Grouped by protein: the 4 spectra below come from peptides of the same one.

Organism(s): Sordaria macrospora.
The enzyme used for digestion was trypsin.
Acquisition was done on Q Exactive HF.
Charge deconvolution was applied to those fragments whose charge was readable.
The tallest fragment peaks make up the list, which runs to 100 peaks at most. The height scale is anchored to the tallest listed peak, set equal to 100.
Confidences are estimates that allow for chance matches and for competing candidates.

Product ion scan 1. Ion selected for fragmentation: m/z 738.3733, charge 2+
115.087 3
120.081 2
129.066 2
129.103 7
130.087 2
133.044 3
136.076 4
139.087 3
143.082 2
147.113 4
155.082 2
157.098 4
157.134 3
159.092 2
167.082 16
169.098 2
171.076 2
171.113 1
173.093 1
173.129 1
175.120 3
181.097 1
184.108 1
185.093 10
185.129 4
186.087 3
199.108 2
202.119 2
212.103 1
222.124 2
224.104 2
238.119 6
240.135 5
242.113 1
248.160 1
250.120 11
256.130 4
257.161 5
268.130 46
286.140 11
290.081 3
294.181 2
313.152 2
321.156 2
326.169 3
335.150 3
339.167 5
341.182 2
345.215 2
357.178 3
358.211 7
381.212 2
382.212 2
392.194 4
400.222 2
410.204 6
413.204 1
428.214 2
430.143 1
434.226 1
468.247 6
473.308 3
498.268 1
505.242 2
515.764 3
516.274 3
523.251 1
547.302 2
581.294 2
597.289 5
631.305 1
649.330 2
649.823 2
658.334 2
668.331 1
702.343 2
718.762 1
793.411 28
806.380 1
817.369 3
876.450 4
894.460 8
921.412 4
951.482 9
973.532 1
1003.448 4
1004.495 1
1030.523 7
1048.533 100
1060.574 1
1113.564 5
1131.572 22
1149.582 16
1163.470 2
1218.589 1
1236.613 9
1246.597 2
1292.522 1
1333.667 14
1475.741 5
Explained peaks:
147.11	y1 +K
294.18	y2 +F
381.21	y3 +S
468.25	y4 +S
597.29	y5 +E
793.41	y7 +PV
894.46	y8 +T
951.48	y9 +G
1048.53	y10 +P
1149.58	y11 +T
1236.61	y12 +S
1333.67	y13 +P
143.08	b2 +AA
240.14	b3 +P
428.21	b5 +ST
129.10	y1-18
130.09	y1-17
876.45	y8-18
1030.52	y10-18
515.76	y10-18(2+)
1131.57	y11-18
658.33	y13-18(2+)
222.12	b3-18
410.20	b5-18
115.09	a2
400.22	a5
1475.74	prec
155.08	int PG
157.10	int PS-28
167.08	int PS-18
169.10	int AP
171.11	int TP-28
181.10	int TP-18
185.09	int PS
199.11	int TP
238.12	int APS-18
256.13	int APS
268.13	int PST-18
286.14	int PST
326.17	int PVE
357.18	int APST
413.20	int PVES
581.29	int PGTPVE
120.08	immonium F
First choice: AAPSTPGTPVESSFK
Estimated probability: 99%

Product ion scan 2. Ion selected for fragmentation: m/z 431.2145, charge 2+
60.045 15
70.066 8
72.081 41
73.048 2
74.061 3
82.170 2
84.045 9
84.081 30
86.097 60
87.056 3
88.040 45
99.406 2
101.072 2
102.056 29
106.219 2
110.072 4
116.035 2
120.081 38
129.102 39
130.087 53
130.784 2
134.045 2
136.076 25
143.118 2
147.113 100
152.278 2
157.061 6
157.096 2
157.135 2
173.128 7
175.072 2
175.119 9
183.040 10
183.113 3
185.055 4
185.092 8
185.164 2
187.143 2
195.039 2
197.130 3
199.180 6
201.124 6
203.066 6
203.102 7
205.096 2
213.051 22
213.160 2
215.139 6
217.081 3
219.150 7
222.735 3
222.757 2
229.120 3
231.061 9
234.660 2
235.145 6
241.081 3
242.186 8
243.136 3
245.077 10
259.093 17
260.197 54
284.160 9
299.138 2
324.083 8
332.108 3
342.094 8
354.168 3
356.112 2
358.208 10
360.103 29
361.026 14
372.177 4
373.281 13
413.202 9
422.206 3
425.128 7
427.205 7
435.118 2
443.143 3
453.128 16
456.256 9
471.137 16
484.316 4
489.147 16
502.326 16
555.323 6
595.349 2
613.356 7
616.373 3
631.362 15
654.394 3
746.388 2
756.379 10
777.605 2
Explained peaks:
147.11	y1 +K
260.20	y2 +L
373.28	y3 +I
502.33	y4 +E
631.36	y5 +E
746.39	y6 +D
116.04	b1 +(fo)-S
231.06	b2 +D
360.10	b3 +E
489.15	b4 +E
129.10	y1-18
130.09	y1-17
242.19	y2-18
484.32	y4-18
613.36	y5-18
213.05	b2-18
342.09	b3-18
471.14	b4-18
88.04	a1
203.07	a2
332.11	a3
422.21	prec-18(2+)
215.14	int EI-28
217.08	int DE-28
241.08	int EE-18
243.14	int EI
245.08	int DE
259.09	int EE
354.17	int EEI-18
372.18	int EEI
60.05	immonium S
84.05	immonium E-18
84.08	immonium K-17
86.10	immonium L/I
102.06	immonium E
First choice: (fo)-SDEEILK
Estimated probability: 85%
Close rivals: S(fo)DEEILK 5%
The peaks do not settle the modification site.

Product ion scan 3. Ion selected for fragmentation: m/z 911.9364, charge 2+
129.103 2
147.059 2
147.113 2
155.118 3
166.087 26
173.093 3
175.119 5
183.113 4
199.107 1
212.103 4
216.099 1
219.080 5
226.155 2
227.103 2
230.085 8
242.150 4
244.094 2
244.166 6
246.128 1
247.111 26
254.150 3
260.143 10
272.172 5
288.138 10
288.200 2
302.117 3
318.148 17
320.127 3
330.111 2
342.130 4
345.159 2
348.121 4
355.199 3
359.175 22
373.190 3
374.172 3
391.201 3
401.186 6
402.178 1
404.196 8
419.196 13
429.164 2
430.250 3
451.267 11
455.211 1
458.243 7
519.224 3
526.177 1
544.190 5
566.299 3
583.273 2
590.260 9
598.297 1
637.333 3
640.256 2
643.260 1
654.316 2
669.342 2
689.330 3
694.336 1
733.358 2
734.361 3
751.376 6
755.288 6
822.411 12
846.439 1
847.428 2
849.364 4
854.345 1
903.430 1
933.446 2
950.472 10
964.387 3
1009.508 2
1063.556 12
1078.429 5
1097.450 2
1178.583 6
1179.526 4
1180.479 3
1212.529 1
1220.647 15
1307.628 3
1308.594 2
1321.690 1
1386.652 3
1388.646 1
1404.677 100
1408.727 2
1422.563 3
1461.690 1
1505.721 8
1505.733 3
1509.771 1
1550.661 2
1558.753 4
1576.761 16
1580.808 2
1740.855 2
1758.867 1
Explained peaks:
175.12	y1 +R
288.20	y2 +I
451.27	y3 +Y
566.30	y4 +D
637.33	y5 +A
751.38	y6 +N
822.41	y7 +A
950.47	y8 +Q
1063.56	y9 +L
1178.58	y10 +D
1307.63	y11 +E
654.32	y11(2+)
1404.68	y12 +P
1505.72	y13 +T
1576.76	y14 +A
247.11	b2 +VM(ox)
318.15	b3 +A
419.20	b4 +T
733.36	y6-18
933.45	y8-17
1558.75	y14-18
183.11	b2-64
254.15	b3-64
355.20	b4-64
401.19	b4-18
391.20	a4
903.43	prec-17(2+)
173.09	int AT
199.11	int TP
219.08	int M(ox)A
227.10	int PE
242.15	int LQ
302.12	int M(ox)AT-18
320.13	int M(ox)AT
342.13	int PED
455.21	int PEDL
583.27	int PEDLQ
First choice: VM(ox)ATPEDLQANADYIR
Estimated probability: 99%

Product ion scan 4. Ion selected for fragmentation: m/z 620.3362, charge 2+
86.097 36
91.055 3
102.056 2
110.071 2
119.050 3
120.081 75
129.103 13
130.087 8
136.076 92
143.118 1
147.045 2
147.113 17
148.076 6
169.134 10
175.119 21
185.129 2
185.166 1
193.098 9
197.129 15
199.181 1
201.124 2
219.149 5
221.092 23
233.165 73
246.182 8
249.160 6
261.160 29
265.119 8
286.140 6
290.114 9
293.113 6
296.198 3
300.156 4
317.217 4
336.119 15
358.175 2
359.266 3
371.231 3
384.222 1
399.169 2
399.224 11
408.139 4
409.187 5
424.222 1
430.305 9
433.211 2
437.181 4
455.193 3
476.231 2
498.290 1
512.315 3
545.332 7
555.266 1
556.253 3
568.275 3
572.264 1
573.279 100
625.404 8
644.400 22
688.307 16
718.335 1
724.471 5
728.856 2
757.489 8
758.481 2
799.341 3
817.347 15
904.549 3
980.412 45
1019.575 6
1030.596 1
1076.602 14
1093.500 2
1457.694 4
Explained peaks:
147.11	y1 +K
246.18	y2 +V
359.27	y3 +L
430.31	y4 +A
545.33	y5 +D
644.40	y6 +V
757.49	y7 +I
904.55	y8 +F
1019.58	y9 +S(fo)
1076.60	y10 +G
221.09	b2 +YG
336.12	b3 +S(fo)
129.10	y1-18
130.09	y1-17
193.10	a2
185.13	int AL
233.17	int FI-28
261.16	int FI
286.14	int VDA
300.16	int DAL
399.22	int IVDA
433.21	int GS(fo)FI
86.10	immonium L/I
120.08	immonium F
136.08	immonium Y
First choice: YGS(fo)FIVDALVK
Estimated probability: 90%

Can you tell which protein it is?
Biotin carboxylase (SMACR_09567, A0A8S8ZG96).